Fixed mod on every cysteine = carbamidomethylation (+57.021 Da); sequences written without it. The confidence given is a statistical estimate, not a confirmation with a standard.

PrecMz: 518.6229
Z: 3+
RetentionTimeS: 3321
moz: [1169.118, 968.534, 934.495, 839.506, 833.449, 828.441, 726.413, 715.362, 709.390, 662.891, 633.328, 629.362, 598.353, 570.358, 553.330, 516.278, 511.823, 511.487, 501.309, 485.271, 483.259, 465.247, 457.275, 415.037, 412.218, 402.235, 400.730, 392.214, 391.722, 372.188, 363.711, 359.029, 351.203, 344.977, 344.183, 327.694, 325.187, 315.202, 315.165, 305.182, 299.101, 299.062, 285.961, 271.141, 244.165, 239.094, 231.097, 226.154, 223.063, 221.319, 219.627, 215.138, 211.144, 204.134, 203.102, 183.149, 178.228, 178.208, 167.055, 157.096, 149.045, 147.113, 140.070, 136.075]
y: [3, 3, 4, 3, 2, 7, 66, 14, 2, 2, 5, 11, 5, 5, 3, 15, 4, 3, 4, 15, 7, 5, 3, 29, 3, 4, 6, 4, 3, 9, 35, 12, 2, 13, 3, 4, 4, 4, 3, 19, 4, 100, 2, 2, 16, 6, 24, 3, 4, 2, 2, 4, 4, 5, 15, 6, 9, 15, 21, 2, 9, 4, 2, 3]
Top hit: TELK[GG]EIPLNSAPK (0.99)
Modifications: a diglycine remnant of ubiquitin on K4 | Elemental formula: C68H116N18O23 | Calculated monoisotopic mass: 1552.8461 Da | Mass error: +0.5 ppm | Matched intensity: 43% | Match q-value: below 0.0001 | Taxon: Homo sapiens
Ions assigned: 147.113 -> y_1, 203.102 -> a_2, 226.154 -> y_2-H2O, 231.097 -> b_2, 244.165 -> y_2, 315.165 -> internal-LNS, 315.202 -> y_3, 325.187 -> internal-PLN, 344.183 -> b_3, 363.711 -> y_7++, 402.235 -> y_4, 412.218 -> internal-PLNS, 483.259 -> internal-PLNSA, 485.271 -> internal-ELK[GG], 516.278 -> y_5, 598.353 -> internal-LK[GG]EI, 629.362 -> y_6, 709.390 -> y_7-NH3, 715.362 -> b_5, 726.413 -> y_7, 828.441 -> b_6, 839.506 -> y_8, 968.534 -> y_9

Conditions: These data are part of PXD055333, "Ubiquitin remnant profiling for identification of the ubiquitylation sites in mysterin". The sample analysed here came from Homo sapiens. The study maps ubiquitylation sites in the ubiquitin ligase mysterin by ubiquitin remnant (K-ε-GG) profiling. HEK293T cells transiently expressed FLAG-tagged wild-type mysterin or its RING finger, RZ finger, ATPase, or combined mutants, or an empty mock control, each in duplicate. Conditions of this sample: strain: HEK293T; material: cells; genotype: mysterin RING finger and RZ finger mutant (H4014N/H4509A) overexpression; extract: K-ε-GG ubiquitin remnant peptide enrichment. The digesting enzyme was trypsin. The peptide ions were fragmented by HCD; the mass spectrometer was Orbitrap Fusion Lumos.